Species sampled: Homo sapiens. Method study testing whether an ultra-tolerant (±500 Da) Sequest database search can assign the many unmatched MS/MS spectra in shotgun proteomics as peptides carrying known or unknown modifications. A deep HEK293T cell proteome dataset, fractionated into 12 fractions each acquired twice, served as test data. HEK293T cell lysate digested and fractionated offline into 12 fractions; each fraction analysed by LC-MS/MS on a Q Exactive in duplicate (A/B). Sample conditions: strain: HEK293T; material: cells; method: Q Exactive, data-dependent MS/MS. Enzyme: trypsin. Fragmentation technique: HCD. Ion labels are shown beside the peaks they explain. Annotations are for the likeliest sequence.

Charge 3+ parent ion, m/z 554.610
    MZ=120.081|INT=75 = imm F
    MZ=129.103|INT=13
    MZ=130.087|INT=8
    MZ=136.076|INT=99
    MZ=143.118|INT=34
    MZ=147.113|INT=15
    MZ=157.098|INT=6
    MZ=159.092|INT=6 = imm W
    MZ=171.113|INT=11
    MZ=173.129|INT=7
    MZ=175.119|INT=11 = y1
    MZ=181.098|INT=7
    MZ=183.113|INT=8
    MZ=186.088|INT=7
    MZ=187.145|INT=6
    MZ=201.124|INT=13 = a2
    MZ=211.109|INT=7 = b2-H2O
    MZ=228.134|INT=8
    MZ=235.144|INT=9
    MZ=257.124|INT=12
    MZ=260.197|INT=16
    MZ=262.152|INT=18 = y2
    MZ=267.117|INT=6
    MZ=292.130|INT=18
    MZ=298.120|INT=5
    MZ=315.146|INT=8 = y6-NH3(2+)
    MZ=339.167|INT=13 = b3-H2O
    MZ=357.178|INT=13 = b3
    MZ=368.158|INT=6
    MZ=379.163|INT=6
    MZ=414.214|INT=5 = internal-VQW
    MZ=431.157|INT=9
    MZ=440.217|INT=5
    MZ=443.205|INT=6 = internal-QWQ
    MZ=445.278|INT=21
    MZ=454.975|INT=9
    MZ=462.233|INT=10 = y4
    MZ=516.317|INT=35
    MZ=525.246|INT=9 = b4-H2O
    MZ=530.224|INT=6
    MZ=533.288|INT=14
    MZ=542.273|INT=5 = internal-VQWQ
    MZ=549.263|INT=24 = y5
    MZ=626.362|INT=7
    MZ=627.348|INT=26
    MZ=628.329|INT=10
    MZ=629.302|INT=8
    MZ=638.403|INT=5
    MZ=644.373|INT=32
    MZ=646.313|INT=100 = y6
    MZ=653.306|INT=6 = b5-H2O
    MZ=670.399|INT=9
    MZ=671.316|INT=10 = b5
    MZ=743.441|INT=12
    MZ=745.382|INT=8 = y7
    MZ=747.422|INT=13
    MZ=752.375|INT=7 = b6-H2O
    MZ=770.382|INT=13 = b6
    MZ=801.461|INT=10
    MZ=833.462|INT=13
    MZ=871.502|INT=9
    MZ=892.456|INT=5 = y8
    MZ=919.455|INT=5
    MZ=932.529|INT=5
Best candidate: EVQWQVFVPSAESR
Confidence: 90%
Alternative assignments: none
Elemental formula: C75H112N20O23
Intensity explained: 39%
Cleavages seen: 9 of 13